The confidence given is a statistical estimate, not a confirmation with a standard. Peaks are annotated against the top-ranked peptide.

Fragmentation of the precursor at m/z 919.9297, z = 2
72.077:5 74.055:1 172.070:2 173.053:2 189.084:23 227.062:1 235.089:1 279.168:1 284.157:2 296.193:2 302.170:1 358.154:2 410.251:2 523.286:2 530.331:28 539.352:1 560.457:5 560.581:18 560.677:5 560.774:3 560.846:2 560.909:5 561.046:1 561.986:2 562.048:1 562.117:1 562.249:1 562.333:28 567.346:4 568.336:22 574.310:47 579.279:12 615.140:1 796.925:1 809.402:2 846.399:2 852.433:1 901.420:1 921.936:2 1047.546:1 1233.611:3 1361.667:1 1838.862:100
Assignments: 1047.546 [y11]; 1233.611 [y13]; 1361.667 [y14]; 1838.862 [prec]
ID: NSEFQGEGTSSGEGIAIR
How sure: 60%
Runners-up: another sequence or form, probability 40%
Measured neutral mass: 1837.845 Da

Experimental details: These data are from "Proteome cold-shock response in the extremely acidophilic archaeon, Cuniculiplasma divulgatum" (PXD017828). Sample source (organism): Cuniculiplasma divulgatum. Cells bead-beaten in ammonium bicarbonate with protease inhibitors; RapiGest denaturation, DTT/iodoacetamide, overnight trypsin digestion; glycophosphorylase B standard spiked; nanoACQUITY UPLC with SYNAPT G2-Si label-free quantification. Recorded for this sample: strain: S5 (JCM 30642T); material: cells; medium: modified DSMZ medium 88. Protease: trypsin.